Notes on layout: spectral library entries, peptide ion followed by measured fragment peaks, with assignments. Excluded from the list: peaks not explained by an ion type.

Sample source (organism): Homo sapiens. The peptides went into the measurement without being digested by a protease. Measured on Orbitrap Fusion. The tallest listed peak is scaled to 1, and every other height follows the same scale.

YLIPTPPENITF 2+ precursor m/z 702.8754
817.409, 1.00 [y7]
1138.613, 0.92 [b10]
1015.509, 0.83 [y9]
1239.662, 0.74 [b11]
277.155, 0.56 [b2]
267.134, 0.55 [y2]
390.239, 0.35 [b3]
249.160, 0.34 [a2]
588.340, 0.31 [b5]
136.075, 0.27 [immonium Y]
1025.529, 0.26 [b9]
551.283, 0.23 [int(PPENI)]
120.081, 0.21 [immonium F]
166.086, 0.20 [y1]
438.199, 0.20 [int(PPEN)]
652.331, 0.13 [int(PPENIT)]
636.300, 0.08 [int(PTPPEN)]
324.156, 0.08 [int(PPE)]
341.146, 0.07 [int(PEN)]
570.324, 0.06 [b5-H2O]
199.108, 0.06 [int(PT)]
1008.506, 0.06 [b9-NH3]
720.355, 0.05 [y6]
181.097, 0.05 [int(PT-H2O)]
911.488, 0.04 [b8]
249.123, 0.04 [y2-H2O]
522.257, 0.04 [int(PTPPE)]
227.103, 0.04 [int(PE)]
694.367, 0.03 [precursor-NH3^2]
494.262, 0.02 [y4]
171.112, 0.02 [int(PT-CO)]
454.231, 0.02 [int(PENI)]
195.113, 0.02 [int(PP)]
487.293, 0.02 [b4]
380.216, 0.01 [y3]
296.159, 0.01 [int(PTP)]
Est. probability: 99%